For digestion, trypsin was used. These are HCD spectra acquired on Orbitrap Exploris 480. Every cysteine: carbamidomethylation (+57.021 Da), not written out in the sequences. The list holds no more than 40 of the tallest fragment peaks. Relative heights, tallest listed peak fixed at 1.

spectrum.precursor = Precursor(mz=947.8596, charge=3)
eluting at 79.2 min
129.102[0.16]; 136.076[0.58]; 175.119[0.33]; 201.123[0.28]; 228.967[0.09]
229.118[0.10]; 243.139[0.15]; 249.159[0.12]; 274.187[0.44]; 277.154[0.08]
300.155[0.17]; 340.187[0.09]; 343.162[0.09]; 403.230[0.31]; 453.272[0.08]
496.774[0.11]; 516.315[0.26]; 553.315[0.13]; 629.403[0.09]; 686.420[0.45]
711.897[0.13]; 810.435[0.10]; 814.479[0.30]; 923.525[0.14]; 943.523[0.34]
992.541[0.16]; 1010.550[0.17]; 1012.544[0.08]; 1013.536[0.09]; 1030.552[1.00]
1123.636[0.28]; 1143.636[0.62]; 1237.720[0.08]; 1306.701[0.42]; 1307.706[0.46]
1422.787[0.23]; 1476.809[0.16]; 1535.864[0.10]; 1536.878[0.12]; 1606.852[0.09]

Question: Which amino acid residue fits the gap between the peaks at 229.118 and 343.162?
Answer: The distance between the peaks is 114.044, which fits the residue mass of asparagine (N), 114.043.

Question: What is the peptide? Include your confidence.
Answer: DINKPLELSLIEGLYLSEQGILEVR
Match confidence: 99%

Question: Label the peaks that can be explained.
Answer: 136.08 -> imm Y; 175.12 -> y(1); 201.12 -> a(2); 229.12 -> b(2); 249.16 -> internal LY-CO; 274.19 -> y(2); 277.15 -> internal LY; 300.16 -> internal IEG; 340.19 -> internal PLE; 343.16 -> b(3); 403.23 -> y(3); 453.27 -> internal PLEL; 496.77 -> b(9)-H2O^2; 516.32 -> y(4); 553.32 -> b(10)-H2O^2; 629.40 -> y(5); 686.42 -> y(6); 711.90 -> b(13)^2; 810.44 -> b(7); 814.48 -> y(7); 923.53 -> b(8); 943.52 -> y(8); 992.54 -> b(9)-H2O; 1010.55 -> b(9); 1012.54 -> y(9)-H2O; 1013.54 -> y(9)-NH3; 1030.55 -> y(9); 1123.64 -> b(10); 1143.64 -> y(10); 1306.70 -> y(11); 1307.71 -> y(11) 13C; 1422.79 -> b(13); 1476.81 -> y(13); 1535.86 -> b(14); 1536.88 -> b(14) 13C

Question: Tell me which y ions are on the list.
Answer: y1, y2, y3, y4, y5, y6, y7, y8, y9, y10, y11 and y13.

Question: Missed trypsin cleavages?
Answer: It has none.